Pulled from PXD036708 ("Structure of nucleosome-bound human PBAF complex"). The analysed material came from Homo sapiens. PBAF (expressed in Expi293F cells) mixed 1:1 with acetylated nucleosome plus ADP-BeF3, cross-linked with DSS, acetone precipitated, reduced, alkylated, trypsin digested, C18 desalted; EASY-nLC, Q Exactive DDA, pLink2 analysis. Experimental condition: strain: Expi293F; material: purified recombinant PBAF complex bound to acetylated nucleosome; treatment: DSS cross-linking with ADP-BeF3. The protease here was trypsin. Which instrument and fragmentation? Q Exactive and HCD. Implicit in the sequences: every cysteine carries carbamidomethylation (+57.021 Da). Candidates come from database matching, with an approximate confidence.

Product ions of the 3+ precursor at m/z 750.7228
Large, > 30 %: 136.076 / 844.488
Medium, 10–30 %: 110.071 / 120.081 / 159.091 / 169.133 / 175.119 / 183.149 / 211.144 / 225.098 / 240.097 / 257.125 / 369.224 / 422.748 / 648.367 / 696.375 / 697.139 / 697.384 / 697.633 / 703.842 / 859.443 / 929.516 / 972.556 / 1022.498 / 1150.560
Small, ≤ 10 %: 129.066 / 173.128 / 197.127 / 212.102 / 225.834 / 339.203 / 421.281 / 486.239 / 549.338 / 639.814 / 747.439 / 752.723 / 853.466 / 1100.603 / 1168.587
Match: PLPIQM[Oxidation]YYQQQPVSTSVVR (prob. 0.99)
Mods: oxidation on M6
Molecular formula: C101H160N26O30S
Calculated mass: 2249.1514 Da
Error: -2.2 ppm
Explained intensity: 63%
Backbone bonds with an ion: 12 of 18
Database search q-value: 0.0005
From protein: AT-rich interactive domain-containing protein 2 (ARID2, Q68CP9)
Location: 605-623
Neutral mass: 2249.147 Da
Specificity: one end was not made by the enzyme
Order taken from the database: P1-L2, P3-I4, S14-V18
Fragment annotation:
y1	175.119
y6	648.367
y7	747.439
y8	844.488
y8 2+	422.748
y9	972.556
y10	1100.603
b2	211.144
b4	421.281
b5	549.338
b6	696.375
b7	859.443
b8	1022.498
b9	1150.560
a2	183.149
int. PV-CO	169.133
int. PV	197.127
int. QQ	257.125
int. PIQ	339.203
int. PIQM[Oxidation]	486.239
imm Y	136.076